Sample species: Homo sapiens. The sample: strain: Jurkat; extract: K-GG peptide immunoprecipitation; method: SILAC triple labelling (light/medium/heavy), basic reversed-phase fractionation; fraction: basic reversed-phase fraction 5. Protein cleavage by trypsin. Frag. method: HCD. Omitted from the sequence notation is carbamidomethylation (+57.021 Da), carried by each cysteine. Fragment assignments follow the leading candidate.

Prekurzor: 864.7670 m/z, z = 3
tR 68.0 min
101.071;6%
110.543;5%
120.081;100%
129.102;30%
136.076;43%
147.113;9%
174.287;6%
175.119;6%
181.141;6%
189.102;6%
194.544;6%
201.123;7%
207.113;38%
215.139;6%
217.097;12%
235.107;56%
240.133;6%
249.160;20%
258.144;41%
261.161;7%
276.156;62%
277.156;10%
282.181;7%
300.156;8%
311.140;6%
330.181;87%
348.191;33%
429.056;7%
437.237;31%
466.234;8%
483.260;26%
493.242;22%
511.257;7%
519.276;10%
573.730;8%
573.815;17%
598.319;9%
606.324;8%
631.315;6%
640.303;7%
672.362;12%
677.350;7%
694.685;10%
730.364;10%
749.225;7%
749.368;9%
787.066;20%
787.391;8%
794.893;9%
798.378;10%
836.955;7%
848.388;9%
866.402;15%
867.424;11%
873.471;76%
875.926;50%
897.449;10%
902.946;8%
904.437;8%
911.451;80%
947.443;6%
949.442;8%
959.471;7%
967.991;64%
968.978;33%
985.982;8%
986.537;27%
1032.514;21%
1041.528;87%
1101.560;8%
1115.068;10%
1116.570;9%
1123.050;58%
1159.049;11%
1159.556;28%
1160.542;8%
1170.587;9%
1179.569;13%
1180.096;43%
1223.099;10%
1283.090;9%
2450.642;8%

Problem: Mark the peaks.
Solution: 120.081 immonium F | 129.102 y(1)-18 | 136.076 immonium Y | 147.113 y(1) | 201.123 SL internal | 207.113 a(2) | 217.097 b(2)-18 | 235.107 b(2) | 249.160 LY-28 internal | 258.144 y(2)-18 | 261.161 FL internal | 276.156 y(2) | 277.156 LY internal | 311.140 YF internal | 330.181 b(3)-18 | 348.191 b(3) | 437.237 y(7)^2 | 483.260 a(4) | 493.242 b(4)-18 | 511.257 b(4) | 519.276 y(4) | 598.319 PKEKD internal | 640.303 b(5)-18 | 672.362 y(11)^2 | 867.424 y(14)-17^2 | 873.471 y(7) | 875.926 y(14)^2 | 902.946 y(15)-17^2 | 911.451 y(15)^2 | 959.471 y(16)-17^2 | 967.991 y(16)^2 | 986.537 y(8) | 1032.514 y(17)-18^2 | 1041.528 y(17)^2 | 1101.560 y(9) | 1123.050 y(18)^2 | 1170.587 y(19)-18^2 | 1223.099 y(20)^2

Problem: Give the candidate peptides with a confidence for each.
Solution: FSLYFLAYEDKNDIPKEKDEK - 99%

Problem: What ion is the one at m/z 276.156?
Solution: The ion at m/z 276.156 is y(2), corresponding to the last 2 residues (EK), charge 1+.